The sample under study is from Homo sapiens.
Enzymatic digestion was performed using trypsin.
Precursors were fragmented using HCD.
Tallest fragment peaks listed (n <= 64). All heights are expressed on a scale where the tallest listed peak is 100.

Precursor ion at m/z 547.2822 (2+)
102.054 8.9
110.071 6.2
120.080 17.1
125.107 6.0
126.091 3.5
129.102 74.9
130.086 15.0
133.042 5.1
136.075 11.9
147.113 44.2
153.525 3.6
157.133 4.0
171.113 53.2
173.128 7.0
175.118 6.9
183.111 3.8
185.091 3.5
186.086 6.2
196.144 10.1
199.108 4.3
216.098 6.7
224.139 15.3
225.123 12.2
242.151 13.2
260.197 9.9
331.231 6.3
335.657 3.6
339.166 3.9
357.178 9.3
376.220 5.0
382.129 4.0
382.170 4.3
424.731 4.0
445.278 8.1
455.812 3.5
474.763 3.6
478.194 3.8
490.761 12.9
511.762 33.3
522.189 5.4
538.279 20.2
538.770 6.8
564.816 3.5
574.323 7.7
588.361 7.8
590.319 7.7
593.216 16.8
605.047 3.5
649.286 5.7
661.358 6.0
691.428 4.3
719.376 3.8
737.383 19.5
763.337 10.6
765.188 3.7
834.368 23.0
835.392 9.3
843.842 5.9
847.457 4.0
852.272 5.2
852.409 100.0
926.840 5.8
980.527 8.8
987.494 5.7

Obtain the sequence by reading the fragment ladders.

Precursor m/z 547.2822, charge 2+, neutral mass 1092.550 Da.

The y series is read from the C-terminus and starts from water plus a proton (19.018):
y1 147.113: +128.095 = K
y2 260.197: +113.084 = L/I
y3 331.231: +71.034 = A
y4 445.278: +114.047 = N
y5 574.323: +129.045 = E
y6 737.383: +163.060 = Y
y7 852.409: +115.026 = D
Whole peptide (MH+) minus the last y ion: 241.15 = a mass that would fit L/I + Q

b series, N-terminal end first, starting from the mass of a proton (1.007):
b2 242.151: +241.144 = a mass that would fit L/I + Q
b3 357.178: +115.027 = D
b5 649.286: +292.108 = a mass that would fit E + Y
b6 763.337: +114.051 = N
b7 834.368: +71.031 = A
Last b ion to MH+ minus water: 241.18 = a mass that would fit K + L/I

Result: {241.144}DYENALK, incomplete where a mass is shown. I and L are not distinguished.

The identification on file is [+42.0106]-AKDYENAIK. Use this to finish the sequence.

[+42.0106]-AK accounts for the 241.144 gap (calc. 241.143).
Its calculated mass is 1092.545 Da, and the precursor gives 1092.550.

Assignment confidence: secure
Assigned peaks:
m/z 102.05: immonium E
m/z 129.10: y1-H2O
m/z 130.09: y1-NH3
m/z 136.08: immonium Y
m/z 147.11: y1
m/z 186.09: internal-NA
m/z 224.14: b2-H2O
m/z 225.12: b2-NH3
m/z 242.15: b2
m/z 260.20: y2
m/z 331.23: y3
m/z 339.17: b3-H2O
m/z 357.18: b3
m/z 382.17: b6^2+
m/z 445.28: y4
m/z 478.19: internal-YENA
m/z 490.76: y8^2+
m/z 522.19: internal-DYEN
m/z 538.28: precursor-H2O^2+
m/z 538.77: precursor-NH3^2+
m/z 574.32: y5
m/z 649.29: b5
m/z 719.38: y6-H2O
m/z 737.38: y6
m/z 763.34: b6
m/z 834.37: b7
m/z 835.39: y7-NH3
m/z 852.41: y7